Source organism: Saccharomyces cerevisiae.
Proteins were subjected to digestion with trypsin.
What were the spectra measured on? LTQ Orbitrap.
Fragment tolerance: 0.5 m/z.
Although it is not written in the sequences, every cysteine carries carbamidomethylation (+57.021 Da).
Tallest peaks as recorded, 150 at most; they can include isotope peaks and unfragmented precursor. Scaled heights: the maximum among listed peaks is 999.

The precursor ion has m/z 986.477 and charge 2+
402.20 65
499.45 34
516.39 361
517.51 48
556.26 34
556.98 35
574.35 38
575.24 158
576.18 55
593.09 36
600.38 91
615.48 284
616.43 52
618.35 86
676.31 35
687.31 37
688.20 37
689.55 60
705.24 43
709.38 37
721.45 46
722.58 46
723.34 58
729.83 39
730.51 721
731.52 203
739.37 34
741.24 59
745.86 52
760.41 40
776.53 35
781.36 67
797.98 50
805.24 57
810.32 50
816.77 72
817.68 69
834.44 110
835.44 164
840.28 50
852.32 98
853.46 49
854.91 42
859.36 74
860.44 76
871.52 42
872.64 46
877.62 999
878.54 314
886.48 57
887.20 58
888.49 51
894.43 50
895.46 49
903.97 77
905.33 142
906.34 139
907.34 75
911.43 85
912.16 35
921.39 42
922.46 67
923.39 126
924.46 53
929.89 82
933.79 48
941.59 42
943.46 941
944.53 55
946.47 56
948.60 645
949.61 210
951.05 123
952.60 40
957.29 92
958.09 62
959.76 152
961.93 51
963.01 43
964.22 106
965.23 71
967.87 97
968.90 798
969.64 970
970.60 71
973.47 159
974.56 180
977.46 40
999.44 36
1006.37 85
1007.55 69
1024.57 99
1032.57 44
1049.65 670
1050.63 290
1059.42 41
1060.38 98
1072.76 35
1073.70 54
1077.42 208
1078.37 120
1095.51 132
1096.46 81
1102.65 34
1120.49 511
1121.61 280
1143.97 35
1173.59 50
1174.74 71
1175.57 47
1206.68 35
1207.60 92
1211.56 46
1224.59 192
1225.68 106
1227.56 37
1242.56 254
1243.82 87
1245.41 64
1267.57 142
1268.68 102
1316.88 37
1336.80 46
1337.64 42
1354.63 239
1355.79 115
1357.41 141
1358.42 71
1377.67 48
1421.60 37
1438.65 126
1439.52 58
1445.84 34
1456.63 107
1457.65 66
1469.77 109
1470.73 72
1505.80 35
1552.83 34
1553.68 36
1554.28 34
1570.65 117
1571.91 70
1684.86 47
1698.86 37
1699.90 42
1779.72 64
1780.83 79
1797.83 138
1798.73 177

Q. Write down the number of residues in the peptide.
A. It contains 18 residues.

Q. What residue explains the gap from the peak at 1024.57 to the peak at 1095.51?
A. gap=70.94; residue=alanine (A); residue mass=71.04

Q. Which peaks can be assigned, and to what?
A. 499.45 -> y4-NH3, 516.39 -> y4, 517.51 -> y4 M+1, 600.38 -> b6-H2O, 615.48 -> y5, 616.43 -> y5 M+1, 618.35 -> b6, 687.31 -> b7-H2O, 730.51 -> y6, 731.52 -> y6 M+1, 834.44 -> b8-H2O, 835.44 -> b8-NH3, 877.62 -> y7, 878.54 -> y7 M+1, 923.39 -> b9, 924.46 -> b9 M+1, 948.60 -> y8, 949.61 -> y8 M+1, 1024.57 -> b10, 1032.57 -> y9-NH3, 1049.65 -> y9, 1050.63 -> y9 M+1, 1095.51 -> b11, 1096.46 -> b11 M+1, 1102.65 -> y10-H2O, 1120.49 -> y10, 1121.61 -> y10 M+1, 1224.59 -> b12-H2O, 1242.56 -> b12, 1336.80 -> y12-H2O, 1337.64 -> y12-H2O M+1, 1354.63 -> y12, 1355.79 -> y12 M+1, 1438.65 -> b14-H2O, 1439.52 -> b14-H2O M+1, 1456.63 -> b14, 1457.65 -> b14 M+1, 1469.77 -> y13, 1470.73 -> y13 M+1, 1684.86 -> y15, 1698.86 -> b16, 1699.90 -> b16 M+1, 1780.83 -> b17-NH3, 1797.83 -> b17, 1798.73 -> b17 M+1

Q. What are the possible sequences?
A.
1. ISSNTDSFATAFDVNQVR - 99%

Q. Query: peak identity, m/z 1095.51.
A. The ion at m/z 1095.51 is b11, corresponding to the first 11 residues (ISSNTDSFATA), charge 1+.

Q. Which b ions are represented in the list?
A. b6, b9, b10, b11, b12, b14, b16 and b17.

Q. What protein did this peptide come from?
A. Coatomer subunit gamma (SEC21, P32074), residues 590 to 607.

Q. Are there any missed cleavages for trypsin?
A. None were missed.